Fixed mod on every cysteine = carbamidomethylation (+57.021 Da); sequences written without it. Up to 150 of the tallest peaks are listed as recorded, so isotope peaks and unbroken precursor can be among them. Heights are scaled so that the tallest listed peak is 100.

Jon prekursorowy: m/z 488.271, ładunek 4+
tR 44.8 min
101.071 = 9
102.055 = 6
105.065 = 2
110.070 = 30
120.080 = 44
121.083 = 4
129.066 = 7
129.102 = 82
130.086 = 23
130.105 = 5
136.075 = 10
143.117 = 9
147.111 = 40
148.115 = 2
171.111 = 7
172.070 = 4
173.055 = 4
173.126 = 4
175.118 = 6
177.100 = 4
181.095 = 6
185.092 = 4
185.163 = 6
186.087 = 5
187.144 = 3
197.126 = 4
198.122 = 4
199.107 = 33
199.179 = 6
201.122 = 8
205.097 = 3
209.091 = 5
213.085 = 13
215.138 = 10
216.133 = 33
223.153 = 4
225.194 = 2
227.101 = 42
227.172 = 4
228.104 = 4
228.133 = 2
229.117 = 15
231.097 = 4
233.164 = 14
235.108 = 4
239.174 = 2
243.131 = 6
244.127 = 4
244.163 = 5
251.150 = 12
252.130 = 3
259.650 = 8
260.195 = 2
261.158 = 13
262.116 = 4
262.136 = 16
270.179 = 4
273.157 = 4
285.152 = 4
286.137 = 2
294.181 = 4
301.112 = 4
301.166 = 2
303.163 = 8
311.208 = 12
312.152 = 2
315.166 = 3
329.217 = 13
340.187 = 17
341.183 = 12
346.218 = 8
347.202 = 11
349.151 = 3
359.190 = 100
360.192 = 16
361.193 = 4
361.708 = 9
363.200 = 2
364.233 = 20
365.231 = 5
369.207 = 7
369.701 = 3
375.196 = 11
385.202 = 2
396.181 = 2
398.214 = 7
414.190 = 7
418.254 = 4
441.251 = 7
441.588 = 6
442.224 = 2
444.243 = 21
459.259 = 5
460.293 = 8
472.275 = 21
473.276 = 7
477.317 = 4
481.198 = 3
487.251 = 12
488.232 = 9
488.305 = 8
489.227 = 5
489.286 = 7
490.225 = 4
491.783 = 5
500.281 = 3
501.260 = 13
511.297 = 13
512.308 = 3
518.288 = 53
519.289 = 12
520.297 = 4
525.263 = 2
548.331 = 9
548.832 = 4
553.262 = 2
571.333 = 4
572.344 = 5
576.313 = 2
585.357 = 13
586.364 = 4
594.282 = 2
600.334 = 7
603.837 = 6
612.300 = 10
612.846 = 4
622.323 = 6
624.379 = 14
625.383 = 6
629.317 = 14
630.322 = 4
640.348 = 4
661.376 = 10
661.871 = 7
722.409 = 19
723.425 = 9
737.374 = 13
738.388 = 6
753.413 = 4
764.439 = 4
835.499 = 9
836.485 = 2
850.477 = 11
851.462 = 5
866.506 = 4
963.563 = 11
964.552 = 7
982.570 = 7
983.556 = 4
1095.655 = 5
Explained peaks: 147.111 is y(1) +K, 262.136 is y(2) +D, 359.190 is y(3) +P, 472.275 is y(4) +I, 585.357 is y(5) +I, 722.409 is y(6) +H, 361.708 is y(6)(2+), 835.499 is y(7) +I, 418.254 is y(7)(2+), 982.570 is y(8) +F, 491.783 is y(8)(2+), 1095.655 is y(9) +L, 548.331 is y(9)(2+), 612.846 is y(10)(2+) +E, 661.376 is y(11)(2+) +P, 441.251 is y(11)(3+), 216.133 is b(2) +SK, 329.217 is b(3) +L, 444.243 is b(4) +D, 501.260 is b(5) +G, 629.317 is b(6) +Q, 315.166 is b(6)(2+), 129.102 is y(1)-18, 130.086 is y(1)-17, 244.127 is y(2)-18, 341.183 is y(3)-18, 964.552 is y(8)-18, 603.837 is y(10)-18(2+), 198.122 is b(2)-18, 199.107 is b(2)-17, 311.208 is b(3)-18, 612.300 is b(6)-17, 173.055 is internal DG, 185.092 is internal PD-28, 186.087 is internal GQ, 199.179 is internal II-28, 201.122 is internal LD-28, 209.091 is internal PE-18, 213.085 is internal PD, 215.138 is internal EL-28, 223.153 is internal IH-28, 227.101 is internal PE, 227.172 is internal II, 229.117 is internal LD, 233.164 is internal LF-28, 243.131 is internal EL, 251.150 is internal IH, 261.158 is internal LF, 286.137 is internal LDG, 301.112 is internal DGQ, 340.187 is internal PEL, 364.233 is internal IHI, 398.214 is internal FIH, 477.317 is internal IHII, 487.251 is internal PELF, 511.297 is internal LFIH, 600.334 is internal PELFI, 101.071 is Imm-Q, 102.055 is Imm-E, 110.070 is Imm-H, 120.080 is Imm-F, 121.083 is Imm-F isotope, 130.105 is y(1)-18 isotope, 148.115 is y(1) isotope, 228.104 is internal PE isotope, 360.192 is y(3) isotope, 361.193 is y(3) 2nd isotope, 441.588 is y(11)(3+) isotope, 473.276 is y(4) isotope, 548.832 is y(9)(2+) isotope, 586.364 is y(5) isotope, 630.322 is b(6) isotope
Assignment: SKLDGQPELFIHIIPDK
Confidence in the match: confident
Modified residues: none; Chemical formula: C90H144N22O26; Bond coverage: 15 of 16; Measured neutral mass: 1949.055 Da

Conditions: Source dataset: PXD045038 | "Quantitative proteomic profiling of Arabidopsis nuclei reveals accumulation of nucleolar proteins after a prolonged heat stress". Source species: Arabidopsis thaliana. Conditions of this sample: strain: Col-0; material: seedling nuclei; time: 15-day-old seedlings; medium: MS medium with 1% sucrose; extract: nuclear protein extract. Protease used: trypsin. Spectra from Q Exactive Plus.